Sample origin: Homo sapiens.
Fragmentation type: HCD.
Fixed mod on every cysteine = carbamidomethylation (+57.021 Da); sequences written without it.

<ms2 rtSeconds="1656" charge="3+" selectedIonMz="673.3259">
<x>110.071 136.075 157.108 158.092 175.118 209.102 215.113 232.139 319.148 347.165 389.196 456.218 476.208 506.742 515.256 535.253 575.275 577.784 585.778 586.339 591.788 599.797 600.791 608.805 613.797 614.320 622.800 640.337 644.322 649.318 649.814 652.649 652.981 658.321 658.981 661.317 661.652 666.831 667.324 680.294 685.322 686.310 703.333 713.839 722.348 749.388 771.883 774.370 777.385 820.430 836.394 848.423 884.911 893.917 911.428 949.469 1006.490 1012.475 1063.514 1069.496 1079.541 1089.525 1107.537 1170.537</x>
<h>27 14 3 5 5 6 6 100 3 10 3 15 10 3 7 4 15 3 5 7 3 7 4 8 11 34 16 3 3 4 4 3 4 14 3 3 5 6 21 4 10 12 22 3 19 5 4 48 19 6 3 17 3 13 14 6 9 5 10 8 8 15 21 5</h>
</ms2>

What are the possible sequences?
{"REGATVYATGTHAQVEDGR": "99%"}

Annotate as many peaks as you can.
232.139 -> y2, 774.370 -> y7, 614.320 -> b6, 110.071 -> imm(H), 703.333 -> y6, 667.324 -> precursor-H2O 3+, 1107.537 -> b11, 777.385 -> b7, 722.348 -> b14 2+, 848.423 -> b8, 622.800 -> b12 2+, 456.218 -> y8 2+, 575.275 -> y5, 1089.525 -> b11-H2O, 658.321 -> b13 2+, 136.075 -> imm(Y), 911.428 -> y8, 893.917 -> b17 2+, 686.310 -> y6-NH3, 613.797 -> b12-H2O 2+, 347.165 -> y3, 685.322 -> y6-H2O, 476.208 -> y4, 1006.490 -> b10, 1079.541 -> a11, 1069.496 -> y10, 515.256 -> b5, 209.102 -> internal HA, 215.113 -> y2-NH3, 820.430 -> a8, 949.469 -> b9, 1170.537 -> y11, 158.092 -> y1-NH3, 749.388 -> a7, 1012.475 -> y9, 585.778 -> y11 2+, 175.118 -> y1, 771.883 -> b15 2+, 535.253 -> y10 2+, 649.318 -> b13-H2O 2+, 389.196 -> b7 2+, 713.839 -> b14-NH3 2+, 884.911 -> b17-H2O 2+, 506.742 -> y9 2+, 157.108 -> y1-H2O

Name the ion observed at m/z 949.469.
Assignment for m/z 949.469: b9, i.e. the first 9 residues (REGATVYAT), charge 1+.

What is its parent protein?
Pyrroline-5-carboxylate reductase 1, mitochondrial (PYCR1, P32322), residues 129 to 147.